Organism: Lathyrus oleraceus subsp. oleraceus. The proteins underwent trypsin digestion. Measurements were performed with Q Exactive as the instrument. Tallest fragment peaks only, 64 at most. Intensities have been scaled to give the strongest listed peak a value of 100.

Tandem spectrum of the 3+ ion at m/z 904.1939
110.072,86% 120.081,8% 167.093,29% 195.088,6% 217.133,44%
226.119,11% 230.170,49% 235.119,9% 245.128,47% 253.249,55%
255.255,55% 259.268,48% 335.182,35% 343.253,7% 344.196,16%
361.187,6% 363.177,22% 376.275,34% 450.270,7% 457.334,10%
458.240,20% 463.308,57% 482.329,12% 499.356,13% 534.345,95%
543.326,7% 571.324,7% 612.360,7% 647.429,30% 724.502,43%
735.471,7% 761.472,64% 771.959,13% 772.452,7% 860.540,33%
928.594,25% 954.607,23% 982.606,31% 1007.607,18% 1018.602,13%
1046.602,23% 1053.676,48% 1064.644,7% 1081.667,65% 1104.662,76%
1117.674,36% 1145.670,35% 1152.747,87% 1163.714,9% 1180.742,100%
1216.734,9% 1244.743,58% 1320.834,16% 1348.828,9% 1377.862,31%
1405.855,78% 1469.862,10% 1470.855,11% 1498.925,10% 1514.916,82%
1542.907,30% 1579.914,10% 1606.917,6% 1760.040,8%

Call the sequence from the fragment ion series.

Precursor m/z = 904.1939, charge = 3+, neutral mass = 2709.560 Da.

y ladder (C-terminus first), start = water + proton (19.018):
y1 376.275: +357.257 = K(+229.16)
y2 463.308: +87.033 = S
y3 534.345: +71.037 = A
y4 647.429: +113.084 = L/I
y5 761.472: +114.043 = N
y6 860.540: +99.068 = V
y7 1007.607: +147.067 = F
y8 1104.662: +97.055 = P
Interval from the last y ion to the full peptide (MH+): 1605.91 = residues not identified by this step

Reading from the N-terminal end, the b series starts at a proton (1.007):
b1 343.253: +342.246 = L/I with the terminal +229.16
b2 499.356: +156.103 = R
b? 1046.602: +547.246 = residues not identified by this step
b? 1145.670: +99.068 = V
b? 1244.743: +99.073 = V
b? 1469.862: +225.119 = possibly P + Q (order not shown)
b? 1606.917: +137.055 = H

Partial sequence: [+229.1629]-LR{547.246}VV{225.119}HPFVNLASK[+229.1629]. Read L as L or I.

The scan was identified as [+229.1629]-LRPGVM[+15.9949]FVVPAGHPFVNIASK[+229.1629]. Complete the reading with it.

Gap 547.246 -> PGVM[+15.9949]F (547.246)
Gap 225.119 -> PAG (225.111)
The whole peptide comes to 2709.556 Da, against 2709.560 measured.

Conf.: 0.99
Fragment annotation: Imm-H at 110.07; Imm-F at 120.08; internal PAG at 226.12; intact tag at 230.17; b1 at 343.25; internal PFV at 344.20; internal FVN at 361.19; internal PAGH at 363.18; y1 at 376.28; b6++ at 450.27; internal PFVN at 458.24; y2 at 463.31; b2-NH3 at 482.33; b2 at 499.36; y3 at 534.35; internal PFVNI at 571.32; y9-H2O++ at 612.36; y4 at 647.43; b5-NH3 at 735.47; y5 at 761.47; y6 at 860.54; b7-CH4SO at 982.61; y7 at 1007.61; a7 at 1018.60; b7 at 1046.60; b8-CH4SO at 1081.67; y8 at 1104.66; a8 at 1117.67; b8 at 1145.67; b9-CH4SO at 1180.74; b9 at 1244.74; b11-CH4SO at 1348.83; b12-CH4SO at 1405.86; b12 at 1469.86; b12 isotope at 1470.86; b13-CH4SO at 1542.91; b13 at 1606.92